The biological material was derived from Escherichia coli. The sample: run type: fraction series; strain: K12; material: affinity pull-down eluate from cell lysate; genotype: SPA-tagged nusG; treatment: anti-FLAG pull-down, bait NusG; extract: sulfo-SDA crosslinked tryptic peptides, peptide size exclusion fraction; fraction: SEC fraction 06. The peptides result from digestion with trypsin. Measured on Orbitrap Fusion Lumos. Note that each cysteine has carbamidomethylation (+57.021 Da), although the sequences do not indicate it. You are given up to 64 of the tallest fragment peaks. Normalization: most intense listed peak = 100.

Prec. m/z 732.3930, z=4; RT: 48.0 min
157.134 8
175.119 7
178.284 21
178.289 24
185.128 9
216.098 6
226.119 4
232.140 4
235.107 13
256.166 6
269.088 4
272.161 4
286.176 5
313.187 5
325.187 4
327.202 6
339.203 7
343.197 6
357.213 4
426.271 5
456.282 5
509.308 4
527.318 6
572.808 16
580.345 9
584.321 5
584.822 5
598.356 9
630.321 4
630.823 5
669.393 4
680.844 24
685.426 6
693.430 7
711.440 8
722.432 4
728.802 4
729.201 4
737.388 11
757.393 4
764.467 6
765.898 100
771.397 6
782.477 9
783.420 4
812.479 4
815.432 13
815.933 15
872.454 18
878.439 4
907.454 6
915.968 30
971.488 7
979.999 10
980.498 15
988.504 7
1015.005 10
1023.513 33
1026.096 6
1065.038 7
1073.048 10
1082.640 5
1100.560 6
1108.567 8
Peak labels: y1 +R at 175.119, y9 at 988.504, y10^2+ +R at 572.808, y11^2+ +D at 630.321, y12^2+ +T at 680.844, y13^2+ +I at 737.388, y14^2+ +G at 765.898, y15^2+ +V at 815.432, y16^2+ +N at 872.454, y17^2+ +S at 915.968, y18^2+ +Q at 979.999, y19^2+ +S at 1023.513, y20^2+ +V at 1073.048, y21^2+ +A at 1108.567, b2 +LA at 185.128, b3 +T at 286.176, b4 +A at 357.213, b5 +V at 456.282, b6 +A at 527.318, b7 +A at 598.356, b8 +L at 711.440, b9 +A at 782.477, y9-17 at 971.488, y17-17^2+ at 907.454, y19-17^2+ at 1015.005, b4-18 at 339.203, b6-18 at 509.308, b7-18 at 580.345, b8-18 at 693.430, b9-18 at 764.467, a2 at 157.134, int(SQ) at 216.098, int(PQ) at 226.119, int(AAL) at 256.166, int(TAV) at 272.161, int(QLA) at 313.187, int(AALA) at 327.202, int(ATAV) at 343.197, y11^2+ iso1 at 630.823, y15^2+ iso1 at 815.933, y18^2+ iso1 at 980.498
Peptide: LATAVAALAVSQSNVGITDRPQLAAMMAR
Conf.: confident, 99%
Alternative assignments: none
Modified residues: none
Chemical formula: C124H216N38O39S2
Mass error: -3.4 ppm
Cleavages seen: 20 of 28
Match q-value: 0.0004
Measured neutral mass: 2925.543 Da
Order not shown by the fragments: L1-A2, P21-A28